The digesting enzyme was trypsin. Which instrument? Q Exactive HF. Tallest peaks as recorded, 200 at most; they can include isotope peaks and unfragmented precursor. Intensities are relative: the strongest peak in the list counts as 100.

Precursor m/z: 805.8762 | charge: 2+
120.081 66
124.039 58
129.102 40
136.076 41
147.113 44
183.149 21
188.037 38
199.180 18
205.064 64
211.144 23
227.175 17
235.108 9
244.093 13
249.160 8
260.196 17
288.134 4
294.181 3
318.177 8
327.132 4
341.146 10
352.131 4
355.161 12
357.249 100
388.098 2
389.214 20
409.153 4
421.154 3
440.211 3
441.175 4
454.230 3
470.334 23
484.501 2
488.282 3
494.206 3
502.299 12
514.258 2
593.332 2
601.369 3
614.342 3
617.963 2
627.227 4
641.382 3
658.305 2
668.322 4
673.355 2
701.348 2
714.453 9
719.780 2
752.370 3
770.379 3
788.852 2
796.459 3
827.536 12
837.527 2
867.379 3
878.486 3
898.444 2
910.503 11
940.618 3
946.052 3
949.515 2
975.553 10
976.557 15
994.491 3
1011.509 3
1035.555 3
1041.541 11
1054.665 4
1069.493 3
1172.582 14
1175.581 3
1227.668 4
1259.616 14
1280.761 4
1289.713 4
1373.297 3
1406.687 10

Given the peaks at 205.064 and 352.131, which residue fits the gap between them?
The separation is 147.067, consistent with phenylalanine (F) at residue mass 147.068.

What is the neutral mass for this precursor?
1609.738 Da, i.e. (m/z − 1.00728) × 2.

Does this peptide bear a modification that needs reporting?
Yes, report oxidation on M2 and oxidation on M6.

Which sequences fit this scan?
GM(+15.99)FSMM(+15.99)NYFLPLK [confident]

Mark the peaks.
  147.11 y(1)
  260.20 y(2)
  357.25 y(3)
  470.33 y(4)
  1041.54 y(8)
  1172.58 y(9)
  1259.62 y(10)
  1406.69 y(11)
  205.06 b(2)
  352.13 b(3)
  129.10 y(1)-H2O
  288.13 b(3)-CH4SO
  421.15 b(4)-H2O
  183.15 int. LP-CO
  211.14 int. LP
  235.11 int. FS
  120.08 Imm-F
  136.08 Imm-Y

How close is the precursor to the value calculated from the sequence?
Calc. m/z 805.8744, error +2.2 ppm.

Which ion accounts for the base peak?
m/z 357.249 represents y(3), namely the last 3 residues (PLK), charge 1+.